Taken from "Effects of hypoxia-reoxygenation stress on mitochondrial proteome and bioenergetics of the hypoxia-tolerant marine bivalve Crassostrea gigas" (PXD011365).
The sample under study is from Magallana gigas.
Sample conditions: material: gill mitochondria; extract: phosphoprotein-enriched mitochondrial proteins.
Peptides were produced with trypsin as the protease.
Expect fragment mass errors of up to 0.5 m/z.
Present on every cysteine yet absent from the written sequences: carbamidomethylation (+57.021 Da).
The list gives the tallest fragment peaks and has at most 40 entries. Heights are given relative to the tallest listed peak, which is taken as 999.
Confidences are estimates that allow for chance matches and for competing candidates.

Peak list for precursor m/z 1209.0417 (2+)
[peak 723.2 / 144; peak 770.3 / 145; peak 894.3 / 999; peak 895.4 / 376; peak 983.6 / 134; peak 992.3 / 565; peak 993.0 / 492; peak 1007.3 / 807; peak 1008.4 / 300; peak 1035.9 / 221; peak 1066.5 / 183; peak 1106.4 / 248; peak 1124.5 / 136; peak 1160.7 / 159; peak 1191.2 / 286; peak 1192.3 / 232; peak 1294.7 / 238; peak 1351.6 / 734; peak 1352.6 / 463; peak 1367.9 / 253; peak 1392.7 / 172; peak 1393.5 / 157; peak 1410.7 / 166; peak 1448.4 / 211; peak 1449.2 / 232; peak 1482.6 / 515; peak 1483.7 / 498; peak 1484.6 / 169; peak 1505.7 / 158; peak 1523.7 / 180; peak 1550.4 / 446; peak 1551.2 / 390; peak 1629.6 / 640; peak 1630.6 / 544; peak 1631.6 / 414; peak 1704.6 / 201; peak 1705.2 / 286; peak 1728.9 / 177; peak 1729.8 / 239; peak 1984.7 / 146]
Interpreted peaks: [(723.2, "y6"), (894.3, "y8"), (1007.3, "y9"), (1106.4, "y10"), (1294.7, "y12"), (1351.6, "y13"), (1482.6, "y14"), (1629.6, "y15"), (1728.9, "y16"), (992.3, "y19^2+"), (1035.9, "y20^2+"), (1066.5, "b10"), (1410.7, "b14"), (1523.7, "b15"), (983.6, "y19-H2O^2+"), (770.3, "b8-H2O"), (1392.7, "b14-H2O"), (1505.7, "b15-H2O"), (895.4, "y8 13C"), (1008.4, "y9 13C"), (1352.6, "y13 13C"), (1393.5, "b14-H2O 13C"), (1483.7, "y14 13C"), (1630.6, "y15 13C")]
Suggested sequence: SCVSPSAVFMGSTVLGNTDDNMK - 99%
Molecular formula: C99H161N27O37S3
Theoretical neutral mass: 2416.0709 Da
Precursor error: -0.8 ppm
Explained intensity: 67%
Cleavages seen: 11 of 22
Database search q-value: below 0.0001
Neutral mass: 2416.069 Da
Residues whose order the peaks leave open: S1-V3, P5-A7, S12-T13, G16-N17, T18-K23